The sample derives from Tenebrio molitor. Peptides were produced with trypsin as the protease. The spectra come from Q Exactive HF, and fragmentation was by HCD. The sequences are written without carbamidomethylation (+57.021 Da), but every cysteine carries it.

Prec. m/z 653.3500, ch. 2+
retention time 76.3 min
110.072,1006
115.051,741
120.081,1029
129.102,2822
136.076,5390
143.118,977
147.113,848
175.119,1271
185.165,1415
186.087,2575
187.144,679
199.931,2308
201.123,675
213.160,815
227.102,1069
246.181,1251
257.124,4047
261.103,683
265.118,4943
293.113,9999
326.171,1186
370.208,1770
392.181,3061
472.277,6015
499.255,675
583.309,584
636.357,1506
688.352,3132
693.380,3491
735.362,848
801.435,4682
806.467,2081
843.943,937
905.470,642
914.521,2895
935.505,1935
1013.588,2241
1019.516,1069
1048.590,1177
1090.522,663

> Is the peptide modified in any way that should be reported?
No, none to report.

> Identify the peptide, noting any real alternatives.
YEVILSEPEVK (prob. 99%)

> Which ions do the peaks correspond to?
y(1)-H2O	129.102
imm Y	136.076
y(1)	147.113
VI-CO internal	185.165
LS internal	201.123
VI internal	213.160
EP internal	227.102
y(2)	246.181
a(2)	265.118
b(2)	293.113
PEV internal	326.171
b(3)	392.181
y(4)	472.277
y(5)-H2O	583.309
y(6)	688.352
y(7)	801.435
y(8)	914.521
y(9)	1013.588